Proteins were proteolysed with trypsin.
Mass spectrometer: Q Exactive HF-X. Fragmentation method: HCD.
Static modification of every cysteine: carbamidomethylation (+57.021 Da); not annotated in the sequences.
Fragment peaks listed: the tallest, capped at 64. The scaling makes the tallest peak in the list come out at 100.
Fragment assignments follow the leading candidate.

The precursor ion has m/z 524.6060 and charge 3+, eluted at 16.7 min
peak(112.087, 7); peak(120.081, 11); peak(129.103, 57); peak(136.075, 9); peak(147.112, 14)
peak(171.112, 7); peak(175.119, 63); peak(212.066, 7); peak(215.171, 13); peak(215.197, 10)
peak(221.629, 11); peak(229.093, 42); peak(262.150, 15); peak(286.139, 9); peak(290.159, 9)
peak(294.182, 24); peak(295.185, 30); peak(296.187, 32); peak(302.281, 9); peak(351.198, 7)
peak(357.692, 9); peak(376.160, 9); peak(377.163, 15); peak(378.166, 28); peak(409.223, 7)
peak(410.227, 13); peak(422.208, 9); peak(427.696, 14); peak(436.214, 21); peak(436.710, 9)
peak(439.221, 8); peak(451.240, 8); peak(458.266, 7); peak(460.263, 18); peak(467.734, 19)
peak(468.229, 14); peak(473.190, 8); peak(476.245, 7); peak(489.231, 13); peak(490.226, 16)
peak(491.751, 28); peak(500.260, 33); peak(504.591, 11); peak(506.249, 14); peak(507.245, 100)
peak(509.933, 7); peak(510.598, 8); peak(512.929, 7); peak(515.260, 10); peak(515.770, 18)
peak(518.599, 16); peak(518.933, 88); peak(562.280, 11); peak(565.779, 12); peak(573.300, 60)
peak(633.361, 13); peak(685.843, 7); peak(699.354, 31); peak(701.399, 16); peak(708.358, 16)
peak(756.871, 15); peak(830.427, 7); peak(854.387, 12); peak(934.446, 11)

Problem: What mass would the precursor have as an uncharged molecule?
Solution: In daltons, 1570.796, from (m/z − 1.00728) × 3.

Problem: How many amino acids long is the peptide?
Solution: The peptide is 12 residues long.

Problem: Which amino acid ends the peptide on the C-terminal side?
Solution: That is arginine (R).

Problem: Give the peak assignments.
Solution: 518.933: precursor-NH3+++; 175.119: y1; 573.300: y5; 500.260: b7++; 296.187: b2-NH3; 699.354: b11++; 491.751: b7-NH3++; 436.214: b6++; 518.599: precursor-H2O+++; 701.399: y6; 708.358: y11++; 427.696: b6-NH3++; 565.779: y9++; 854.387: b6-NH3; 221.629: b3++; 562.280: b4-NH3; 136.075: immonium Y; 290.159: b4++; 112.087: immonium R-NH3; 830.427: y7; 476.245: y4; 351.198: y6++

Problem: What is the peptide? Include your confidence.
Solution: RREHYEKPTAER 99%

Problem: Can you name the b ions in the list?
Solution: b3, b4, b6, b7 and b11.